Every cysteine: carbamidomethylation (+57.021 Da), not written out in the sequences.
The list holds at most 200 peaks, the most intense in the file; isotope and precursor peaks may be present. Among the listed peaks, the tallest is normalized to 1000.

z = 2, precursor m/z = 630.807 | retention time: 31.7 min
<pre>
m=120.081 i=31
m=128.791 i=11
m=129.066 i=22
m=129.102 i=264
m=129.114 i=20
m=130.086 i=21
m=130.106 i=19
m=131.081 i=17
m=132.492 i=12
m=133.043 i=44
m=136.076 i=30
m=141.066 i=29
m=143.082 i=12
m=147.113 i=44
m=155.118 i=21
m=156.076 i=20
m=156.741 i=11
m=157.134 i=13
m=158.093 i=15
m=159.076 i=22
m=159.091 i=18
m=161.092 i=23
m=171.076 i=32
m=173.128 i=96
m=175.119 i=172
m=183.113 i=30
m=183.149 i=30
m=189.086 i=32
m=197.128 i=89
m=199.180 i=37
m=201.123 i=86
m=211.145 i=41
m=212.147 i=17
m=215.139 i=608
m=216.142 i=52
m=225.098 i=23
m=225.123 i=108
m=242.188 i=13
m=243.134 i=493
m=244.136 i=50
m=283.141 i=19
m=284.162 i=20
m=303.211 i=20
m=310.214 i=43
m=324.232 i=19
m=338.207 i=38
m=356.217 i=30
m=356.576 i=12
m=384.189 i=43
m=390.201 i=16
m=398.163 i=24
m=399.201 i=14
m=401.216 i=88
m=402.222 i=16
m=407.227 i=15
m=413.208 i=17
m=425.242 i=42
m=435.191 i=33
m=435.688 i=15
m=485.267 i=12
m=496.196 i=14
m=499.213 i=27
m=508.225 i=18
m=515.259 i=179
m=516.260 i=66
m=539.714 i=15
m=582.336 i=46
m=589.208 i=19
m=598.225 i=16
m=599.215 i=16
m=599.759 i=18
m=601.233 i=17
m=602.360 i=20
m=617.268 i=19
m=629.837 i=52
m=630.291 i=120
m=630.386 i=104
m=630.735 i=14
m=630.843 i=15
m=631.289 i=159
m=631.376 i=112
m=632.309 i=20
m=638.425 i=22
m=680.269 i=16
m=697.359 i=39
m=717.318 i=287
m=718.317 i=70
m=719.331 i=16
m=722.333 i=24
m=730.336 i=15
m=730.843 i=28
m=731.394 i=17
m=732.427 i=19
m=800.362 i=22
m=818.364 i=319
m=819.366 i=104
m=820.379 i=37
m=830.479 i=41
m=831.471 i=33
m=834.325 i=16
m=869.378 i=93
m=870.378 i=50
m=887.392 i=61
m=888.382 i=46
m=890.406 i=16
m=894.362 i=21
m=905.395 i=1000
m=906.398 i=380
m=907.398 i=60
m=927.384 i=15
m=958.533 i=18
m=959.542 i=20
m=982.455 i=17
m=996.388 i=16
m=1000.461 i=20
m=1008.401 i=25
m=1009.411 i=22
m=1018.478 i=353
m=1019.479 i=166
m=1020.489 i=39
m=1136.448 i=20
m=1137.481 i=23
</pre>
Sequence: ELISTSDNPER (0.99)
Mods: none
Monoisotopic mass: 1259.5994 Da
Intensity explained: 65%
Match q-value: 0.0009
Neutral mass: 1259.599 Da
Assigned peaks:
905.40  y8
215.14  a2
243.13  b2
906.40  y8 isotope
1018.48  y9
818.36  y7
717.32  y6
515.26  y4
175.12  y1
1019.48  y9 isotope
225.12  b2-H2O
819.37  y7 isotope
173.13  internal IS-CO
401.22  y3
201.12  internal IS
718.32  y6 isotope
516.26  y4 isotope
887.39  y8-H2O
907.40  y8 2nd isotope
216.14  a2 isotope
244.14  b2 isotope
384.19  y3-NH3
425.24  b4-H2O
1020.49  y9 2nd isotope
338.21  b3-H2O
171.08  internal ST-H2O
189.09  internal ST
356.22  b3
183.11  internal IS-H2O
161.09  internal ST-CO
800.36  y7-H2O
1000.46  y9-H2O
129.11  imm(R)
402.22  y3 isotope
158.09  y1-NH3

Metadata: This sample is of Dicentrarchus labrax origin. The sample: material: blood serum. Protease used: trypsin. The measurements were made on Orbitrap Exploris 480.